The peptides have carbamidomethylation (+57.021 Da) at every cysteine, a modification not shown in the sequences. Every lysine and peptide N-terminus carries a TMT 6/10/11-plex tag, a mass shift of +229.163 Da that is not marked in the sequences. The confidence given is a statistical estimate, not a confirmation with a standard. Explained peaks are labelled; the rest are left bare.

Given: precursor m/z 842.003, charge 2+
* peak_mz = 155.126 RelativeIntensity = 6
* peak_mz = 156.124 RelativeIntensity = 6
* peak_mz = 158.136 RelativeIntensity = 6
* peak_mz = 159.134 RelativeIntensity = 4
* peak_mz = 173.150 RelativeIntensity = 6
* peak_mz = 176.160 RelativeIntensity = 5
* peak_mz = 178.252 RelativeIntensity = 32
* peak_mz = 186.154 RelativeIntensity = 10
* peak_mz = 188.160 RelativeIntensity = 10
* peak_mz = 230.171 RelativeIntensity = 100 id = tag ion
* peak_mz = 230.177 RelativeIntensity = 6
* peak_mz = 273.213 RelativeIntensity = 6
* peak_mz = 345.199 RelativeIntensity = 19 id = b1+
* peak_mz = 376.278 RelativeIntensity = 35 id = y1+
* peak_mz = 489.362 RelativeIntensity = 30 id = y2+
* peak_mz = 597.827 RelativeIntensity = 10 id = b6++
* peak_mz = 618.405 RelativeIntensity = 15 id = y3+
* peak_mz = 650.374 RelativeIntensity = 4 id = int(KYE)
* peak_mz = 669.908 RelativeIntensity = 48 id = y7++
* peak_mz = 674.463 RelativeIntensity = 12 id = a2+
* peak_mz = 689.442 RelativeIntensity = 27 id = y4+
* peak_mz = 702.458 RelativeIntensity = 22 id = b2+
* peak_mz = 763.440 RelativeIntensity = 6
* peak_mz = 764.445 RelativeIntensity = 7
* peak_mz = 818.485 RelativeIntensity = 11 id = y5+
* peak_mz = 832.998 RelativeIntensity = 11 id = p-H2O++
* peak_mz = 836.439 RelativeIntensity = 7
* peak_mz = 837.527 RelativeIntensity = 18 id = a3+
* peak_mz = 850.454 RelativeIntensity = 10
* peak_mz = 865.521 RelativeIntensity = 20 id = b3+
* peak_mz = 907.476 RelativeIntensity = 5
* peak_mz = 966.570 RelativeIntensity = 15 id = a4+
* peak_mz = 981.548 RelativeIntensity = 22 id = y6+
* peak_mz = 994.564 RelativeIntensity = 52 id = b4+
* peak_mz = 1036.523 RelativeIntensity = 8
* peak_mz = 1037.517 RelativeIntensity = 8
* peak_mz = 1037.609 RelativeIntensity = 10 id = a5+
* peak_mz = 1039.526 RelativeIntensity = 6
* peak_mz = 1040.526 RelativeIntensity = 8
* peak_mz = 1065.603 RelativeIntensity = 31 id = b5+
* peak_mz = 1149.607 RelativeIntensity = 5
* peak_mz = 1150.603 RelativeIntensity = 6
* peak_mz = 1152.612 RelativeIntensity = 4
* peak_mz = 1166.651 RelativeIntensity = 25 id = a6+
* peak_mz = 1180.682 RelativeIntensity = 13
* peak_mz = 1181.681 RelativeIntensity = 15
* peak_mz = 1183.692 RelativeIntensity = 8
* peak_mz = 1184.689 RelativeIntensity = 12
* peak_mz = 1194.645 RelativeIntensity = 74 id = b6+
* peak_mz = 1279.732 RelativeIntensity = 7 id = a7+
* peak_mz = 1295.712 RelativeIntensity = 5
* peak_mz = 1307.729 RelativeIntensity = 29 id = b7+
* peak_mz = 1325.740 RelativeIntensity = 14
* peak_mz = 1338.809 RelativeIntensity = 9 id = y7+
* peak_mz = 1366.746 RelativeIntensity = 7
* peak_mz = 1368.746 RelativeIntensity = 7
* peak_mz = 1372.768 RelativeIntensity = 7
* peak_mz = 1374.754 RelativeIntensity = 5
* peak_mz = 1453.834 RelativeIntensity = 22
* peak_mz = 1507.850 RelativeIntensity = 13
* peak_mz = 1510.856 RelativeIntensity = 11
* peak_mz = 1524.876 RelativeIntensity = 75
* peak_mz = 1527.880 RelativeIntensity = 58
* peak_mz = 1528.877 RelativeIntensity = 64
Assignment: DKYEAELK
ID confidence: 99%
Chemical formula: C68[13C]12H130N13[15N]3O22
Calculated mass: 1681.9859 Da
Intensity explained: 56%
Cleavages seen: 7 of 7
Protein match: Uncharacterized protein (Dhaf_3280, B8G2E8)
Position in protein: 140-147
Protein's organism: Desulfitobacterium hafniense
Observed mass: 1681.991 Da

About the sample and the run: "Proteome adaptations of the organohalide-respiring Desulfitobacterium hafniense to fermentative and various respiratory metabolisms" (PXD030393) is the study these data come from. Taxonomy: Desulfitobacterium hafniense DCB-2. Experimental condition: strain: DCB-2; material: cells; extract: OFF-Gel peptide fraction; fraction: 03. Digest: trypsin. Acquisition details: instrument Orbitrap Fusion Lumos, fragmentation HCD.